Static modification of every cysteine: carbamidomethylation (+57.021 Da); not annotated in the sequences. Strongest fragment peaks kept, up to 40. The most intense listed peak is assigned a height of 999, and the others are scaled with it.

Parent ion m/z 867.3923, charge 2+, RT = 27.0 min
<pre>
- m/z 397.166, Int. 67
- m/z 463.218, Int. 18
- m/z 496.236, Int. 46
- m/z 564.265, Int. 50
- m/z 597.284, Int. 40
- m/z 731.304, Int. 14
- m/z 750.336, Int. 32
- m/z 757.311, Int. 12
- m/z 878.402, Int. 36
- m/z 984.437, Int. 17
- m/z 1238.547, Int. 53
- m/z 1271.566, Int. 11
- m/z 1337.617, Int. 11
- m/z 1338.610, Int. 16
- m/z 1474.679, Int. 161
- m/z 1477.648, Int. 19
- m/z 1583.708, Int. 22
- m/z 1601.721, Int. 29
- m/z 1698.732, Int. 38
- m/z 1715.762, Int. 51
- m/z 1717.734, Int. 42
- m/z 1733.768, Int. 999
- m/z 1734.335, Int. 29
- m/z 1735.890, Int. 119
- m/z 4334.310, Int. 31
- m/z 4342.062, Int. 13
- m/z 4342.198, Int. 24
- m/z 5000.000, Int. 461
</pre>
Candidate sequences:
- MQHISCVQWTSDNK - 99%
PTMs: only the fixed ones; Intensity explained: 60%; Bond coverage: 8 of 13; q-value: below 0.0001; Precursor neutral mass: 1732.770 Da
Fragment ions:
y4 463.218
y5 564.265
y6 750.336
y7 878.402
y11 1337.617
y12 1474.679
b3 397.166
b5 597.284
b6 757.311
b8 984.437
b10 1271.566
prec 1733.768
y11 M+1 1338.610

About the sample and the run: The sample originates from Adineta vaga. Conditions of this sample: material: whole animal soluble protein extract. Digestion was done with trypsin. The peptides were measured on timsTOF Pro.